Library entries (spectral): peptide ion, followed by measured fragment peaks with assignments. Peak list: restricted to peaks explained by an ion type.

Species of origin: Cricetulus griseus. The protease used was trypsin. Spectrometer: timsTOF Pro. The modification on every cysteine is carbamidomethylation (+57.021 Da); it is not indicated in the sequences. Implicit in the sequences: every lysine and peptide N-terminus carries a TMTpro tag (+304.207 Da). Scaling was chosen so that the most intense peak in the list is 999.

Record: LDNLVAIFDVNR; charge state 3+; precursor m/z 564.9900
120.082,"616" [immonium F]
175.119,"186" [y1]
235.108,"33" [int. FD-CO]
263.103,"36" [int. FD]
272.135,"28" [y2-NH3]
371.205,"23" [y3-NH3]
376.186,"37" [int. IFD]
388.231,"133" [y3]
390.304,"43" [a1]
418.300,"104" [b1]
475.254,"15" [int. IFDV]
486.229,"23" [y4-NH3]
503.255,"99" [y4]
533.324,"406" [b2]
619.373,"179" [a3]
629.359,"22" [b3-H2O]
633.300,"43" [y5-NH3]
647.366,"999" [b3]
650.324,"329" [y5]
732.454,"195" [a4]
760.451,"327" [b4]
763.407,"164" [y6]
817.414,"19" [y7-NH3]
834.445,"468" [y7]
842.489,"12" [b5-NH3]
859.525,"37" [b5]
930.560,"41" [b6]
933.517,"92" [y8]
Confidence: confident, 99%